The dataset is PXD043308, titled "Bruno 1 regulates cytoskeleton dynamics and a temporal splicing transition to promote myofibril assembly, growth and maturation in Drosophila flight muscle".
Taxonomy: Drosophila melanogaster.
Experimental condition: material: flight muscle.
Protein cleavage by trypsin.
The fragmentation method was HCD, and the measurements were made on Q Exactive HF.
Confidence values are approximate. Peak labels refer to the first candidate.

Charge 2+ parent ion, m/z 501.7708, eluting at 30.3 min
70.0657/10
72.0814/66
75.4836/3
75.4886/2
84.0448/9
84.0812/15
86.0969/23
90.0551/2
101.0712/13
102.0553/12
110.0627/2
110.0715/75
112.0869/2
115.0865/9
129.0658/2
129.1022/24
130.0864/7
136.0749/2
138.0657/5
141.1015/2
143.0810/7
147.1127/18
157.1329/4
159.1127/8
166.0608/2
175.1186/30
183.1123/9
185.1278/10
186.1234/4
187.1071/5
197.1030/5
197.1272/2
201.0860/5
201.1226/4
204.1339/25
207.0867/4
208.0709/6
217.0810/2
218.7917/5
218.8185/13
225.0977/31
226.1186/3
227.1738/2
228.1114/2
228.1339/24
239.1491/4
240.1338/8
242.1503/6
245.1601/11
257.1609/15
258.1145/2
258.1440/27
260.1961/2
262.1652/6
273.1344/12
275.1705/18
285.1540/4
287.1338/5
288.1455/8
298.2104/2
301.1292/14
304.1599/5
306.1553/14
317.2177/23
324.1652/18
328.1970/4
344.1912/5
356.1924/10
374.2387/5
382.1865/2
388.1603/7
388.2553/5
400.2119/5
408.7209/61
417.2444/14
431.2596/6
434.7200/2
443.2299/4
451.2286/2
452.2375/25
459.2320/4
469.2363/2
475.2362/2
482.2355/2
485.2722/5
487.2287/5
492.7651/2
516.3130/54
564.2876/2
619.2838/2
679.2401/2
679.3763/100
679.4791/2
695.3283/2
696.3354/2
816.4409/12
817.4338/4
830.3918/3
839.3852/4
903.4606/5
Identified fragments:
175.1186	y(1) +R
304.1599	y(2) +E
417.2444	y(3) +I
516.3130	y(4) +V
679.3763	y(5) +Y
816.4409	y(6) +H
408.7209	y(6) 2+
903.4606	y(7) +S
452.2375	y(7) 2+
187.1071	b(2) +VS
324.1652	b(3) +H
487.2287	b(4) +Y
287.1338	y(2)-NH3
443.2299	y(7)-H2O 2+
306.1553	b(3)-H2O
159.1127	a(2)
459.2320	a(4)
492.7651	precursor-H2O 2+
197.1030	int SH-CO
207.0867	int SH-H2O
225.0977	int SH
273.1344	int HY-CO
301.1292	int HY
388.1603	int SHY
72.0814	immonium V
84.0448	immonium E-H2O
86.0969	immonium L/I
102.0553	immonium E
110.0715	immonium H
112.0869	immonium R-NH3
136.0749	immonium Y
Candidate: VSHYVIER - 99%
Modified residues: none | Elemental formula: C45H71N13O13 | Error: -2.4 ppm | Intensity explained: 58% | From protein: Bent, isoform F (bt, D1YSG0) | Protein positions: 7476-7483 | Organism: Drosophila melanogaster | Observed mass: 1001.527 Da